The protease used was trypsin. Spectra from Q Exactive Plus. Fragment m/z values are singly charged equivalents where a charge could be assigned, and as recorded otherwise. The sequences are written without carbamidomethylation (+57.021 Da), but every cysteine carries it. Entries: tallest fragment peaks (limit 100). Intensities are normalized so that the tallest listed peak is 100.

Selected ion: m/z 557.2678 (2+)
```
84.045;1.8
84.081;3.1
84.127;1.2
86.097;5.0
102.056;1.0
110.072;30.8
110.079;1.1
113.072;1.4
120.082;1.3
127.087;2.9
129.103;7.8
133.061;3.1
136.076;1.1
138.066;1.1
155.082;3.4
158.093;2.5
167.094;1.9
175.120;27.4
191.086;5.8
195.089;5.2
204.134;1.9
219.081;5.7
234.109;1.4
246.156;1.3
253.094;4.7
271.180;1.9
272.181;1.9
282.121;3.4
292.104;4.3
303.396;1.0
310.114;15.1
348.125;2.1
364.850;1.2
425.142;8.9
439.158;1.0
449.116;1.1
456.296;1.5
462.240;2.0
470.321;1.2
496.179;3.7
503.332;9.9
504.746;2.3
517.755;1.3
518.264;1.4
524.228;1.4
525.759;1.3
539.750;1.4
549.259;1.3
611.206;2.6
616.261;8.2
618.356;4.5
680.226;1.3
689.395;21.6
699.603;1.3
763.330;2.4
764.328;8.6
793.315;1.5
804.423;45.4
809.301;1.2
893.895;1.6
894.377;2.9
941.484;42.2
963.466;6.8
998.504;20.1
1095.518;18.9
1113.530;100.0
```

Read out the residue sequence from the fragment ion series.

The precursor at m/z 557.2678 with charge 2+ has a neutral mass of 1112.521 Da.

y fragments, read from the C-terminus, starting with one water and one proton (19.018):
y1 175.120: +156.102 = R
y? 503.332: +328.212 = a gap of unknown composition
y? 618.356: +115.024 = D
y? 689.395: +71.039 = A
y? 804.423: +115.028 = D
y? 941.484: +137.061 = H
y? 998.504: +57.020 = G
Subtracting the last y ion from MH+: 115.02 = D

b ions read from the N-terminal end; the starting point is a proton (1.007):
b? 310.114: +309.107 = a gap of unknown composition
b? 425.142: +115.028 = D
b? 496.179: +71.037 = A
b? 611.206: +115.027 = D

Together the steps give DGHDAD{328.212}R, with each open stretch written as its mass.

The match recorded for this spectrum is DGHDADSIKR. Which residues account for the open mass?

The gap of 328.212 is SIK, calculated 328.211.
Its calculated mass is 1112.521 Da, and the precursor gives 1112.521.

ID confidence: secure
Assignments:
  175.120 y1
  503.332 y4
  618.356 y5
  689.395 y6
  804.423 y7
  941.484 y8
  998.504 y9
  310.114 b3
  425.142 b4
  496.179 b5
  611.206 b6
  158.093 y1-NH3
  462.240 y8-H2O²⁺
  292.104 b3-H2O
  680.226 b7-H2O
  793.315 b8-H2O
  282.121 a3
  1113.530 prec
  167.094 internal GH-CO
  195.089 internal GH
  253.094 internal HD
  439.158 internal HDAD
  84.081 immonium K-NH3
  86.097 immonium L/I
  110.072 immonium H